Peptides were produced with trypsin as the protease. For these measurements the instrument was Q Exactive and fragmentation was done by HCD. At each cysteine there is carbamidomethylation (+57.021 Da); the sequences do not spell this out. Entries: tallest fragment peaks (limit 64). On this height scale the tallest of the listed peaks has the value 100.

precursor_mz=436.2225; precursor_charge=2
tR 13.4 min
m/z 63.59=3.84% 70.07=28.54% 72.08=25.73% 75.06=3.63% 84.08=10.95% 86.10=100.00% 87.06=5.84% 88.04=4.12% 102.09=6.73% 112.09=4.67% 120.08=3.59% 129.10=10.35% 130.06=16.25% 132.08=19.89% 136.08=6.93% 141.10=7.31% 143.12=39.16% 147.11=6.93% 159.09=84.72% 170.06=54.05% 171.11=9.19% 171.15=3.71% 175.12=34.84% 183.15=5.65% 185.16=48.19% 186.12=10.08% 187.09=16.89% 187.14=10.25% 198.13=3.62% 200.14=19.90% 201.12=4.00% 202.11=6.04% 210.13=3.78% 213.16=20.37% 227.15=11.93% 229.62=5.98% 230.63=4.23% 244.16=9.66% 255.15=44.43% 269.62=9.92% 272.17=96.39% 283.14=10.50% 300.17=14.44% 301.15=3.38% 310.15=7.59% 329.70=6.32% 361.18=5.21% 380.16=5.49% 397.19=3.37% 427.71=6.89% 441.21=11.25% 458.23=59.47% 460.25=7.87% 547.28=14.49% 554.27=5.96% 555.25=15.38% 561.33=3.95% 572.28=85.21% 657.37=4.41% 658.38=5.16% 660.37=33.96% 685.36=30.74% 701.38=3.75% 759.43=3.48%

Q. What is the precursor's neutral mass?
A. 870.430 Da, which is the difference m/z − 1.00728 multiplied by 2.

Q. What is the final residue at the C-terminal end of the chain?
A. Arginine, R.

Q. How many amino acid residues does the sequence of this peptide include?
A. 7 amino acid residues.

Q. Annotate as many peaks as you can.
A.
y1: 175.12
y3: 361.18
y4: 458.23
y4^2: 229.62
y5: 572.28
y6: 685.36
b2: 300.17
y4-NH3: 441.21
y5-H2O: 554.27
y5-NH3: 555.25
b3-NH3: 397.19
a2: 272.17
p-NH3^2: 427.71
Imm-P: 70.07
Imm-L/I: 86.10
Imm-N: 87.06
Imm-R-NH3: 112.09
Imm-W: 159.09

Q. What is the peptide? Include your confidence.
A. WINPGER (confidence 99%)

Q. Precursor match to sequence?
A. That is an error of -5.0 ppm, since the calculated m/z is 436.2247.